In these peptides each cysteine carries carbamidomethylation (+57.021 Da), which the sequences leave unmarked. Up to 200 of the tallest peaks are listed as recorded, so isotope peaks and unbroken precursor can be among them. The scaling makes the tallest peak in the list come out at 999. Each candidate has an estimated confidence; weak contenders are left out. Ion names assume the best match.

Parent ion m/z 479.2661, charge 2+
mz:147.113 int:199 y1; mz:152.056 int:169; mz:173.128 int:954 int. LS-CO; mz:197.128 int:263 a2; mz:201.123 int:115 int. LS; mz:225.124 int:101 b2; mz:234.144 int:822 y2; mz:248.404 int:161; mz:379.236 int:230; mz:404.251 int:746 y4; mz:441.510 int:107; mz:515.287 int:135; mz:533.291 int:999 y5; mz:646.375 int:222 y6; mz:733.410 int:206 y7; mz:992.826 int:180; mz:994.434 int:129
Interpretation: (-17.03)-QLSLEGLSK (99%)
Mods: cyclisation to pyroglutamate on the N-terminus | Molecular formula: C42H72N10O15 | Calculated monoisotopic mass: 956.5179 Da | Matched intensity: 81% | Backbone bonds with an ion: 6 of 8 | Protein match: proline--tRNA ligase (pars-1, Q22620) | Organism: Caenorhabditis elegans | Residues the ladder does not order: Q1-L2, G6-L7

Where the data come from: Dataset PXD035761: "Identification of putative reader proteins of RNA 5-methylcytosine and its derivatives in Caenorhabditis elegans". The sample derives from Caenorhabditis elegans. Whole-worm lysate pulldown with biotinylated modified RNA baits; TCEP reduction, iodoacetamide alkylation, Lys-C/trypsin digestion, C18 desalting; nano RP-LC (50 cm EASY-Spray C18, 4 h gradient) on Q Exactive, DDA top-15 HCD; MaxQuant, iBAQ. Recorded for this sample: material: whole worm lysate, RNA bait pulldown; time: gravid adult; medium: NGM plates with E. coli HB101. Digestion enzyme: trypsin. MS instrument: Q Exactive. Fragments with a clear isotope pattern were recalculated as singly charged ions.